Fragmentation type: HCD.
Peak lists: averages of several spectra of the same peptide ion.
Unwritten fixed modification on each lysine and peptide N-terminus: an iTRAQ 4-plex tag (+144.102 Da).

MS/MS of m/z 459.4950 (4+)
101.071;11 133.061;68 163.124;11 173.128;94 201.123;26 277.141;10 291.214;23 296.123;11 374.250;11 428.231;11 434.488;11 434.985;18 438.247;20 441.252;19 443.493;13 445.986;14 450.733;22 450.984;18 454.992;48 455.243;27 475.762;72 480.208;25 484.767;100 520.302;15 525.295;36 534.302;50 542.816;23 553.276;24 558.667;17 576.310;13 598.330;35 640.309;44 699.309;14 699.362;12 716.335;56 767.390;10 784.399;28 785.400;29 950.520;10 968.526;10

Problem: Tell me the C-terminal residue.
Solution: Residue: lysine (K).

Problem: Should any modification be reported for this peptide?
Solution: Yes. Modification list: oxidation on M11.

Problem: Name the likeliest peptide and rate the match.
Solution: KFTESSVQSDM(ox)K
How sure: 0.99

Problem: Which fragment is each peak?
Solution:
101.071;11[Imm-Q] 133.061;68[unassigned] 163.124;11[unassigned] 173.128;94[unassigned] 201.123;26[unassigned] 277.141;10[y_3²⁺] 291.214;23[y_1] 296.123;11[unassigned] 374.250;11[y_2-CH4SO] 428.231;11[unassigned] 434.488;11[unassigned] 434.985;18[unassigned] 438.247;20[y_2] 441.252;19[b_5²⁺] 443.493;13[p-CH4SO⁴⁺] 445.986;14[unassigned] 450.733;22[unassigned] 450.984;18[unassigned] 454.992;48[p-H2O⁴⁺] 455.243;27[p-NH3⁴⁺] 475.762;72[b_6-H2O²⁺] 480.208;25[unassigned] 484.767;100[b_6²⁺] 520.302;15[unassigned] 525.295;36[b_7-H2O²⁺] 534.302;50[b_7²⁺] 542.816;23[unassigned] 553.276;24[y_3] 558.667;17[unassigned] 576.310;13[y_4-CH4SO] 598.330;35[b_8²⁺] 640.309;44[y_4] 699.309;14[unassigned] 699.362;12[b_10²⁺] 716.335;56[unassigned] 767.390;10[unassigned] 784.399;28[unassigned] 785.400;29[unassigned] 950.520;10[b_6-H2O] 968.526;10[b_6]

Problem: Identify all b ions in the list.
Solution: b5, b6, b7, b8 and b10.

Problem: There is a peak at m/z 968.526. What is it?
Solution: What appears at m/z 968.526 is b_6, namely the first 6 residues (KFTESS), charge 1+.

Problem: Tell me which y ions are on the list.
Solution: y1, y2, y3 and y4.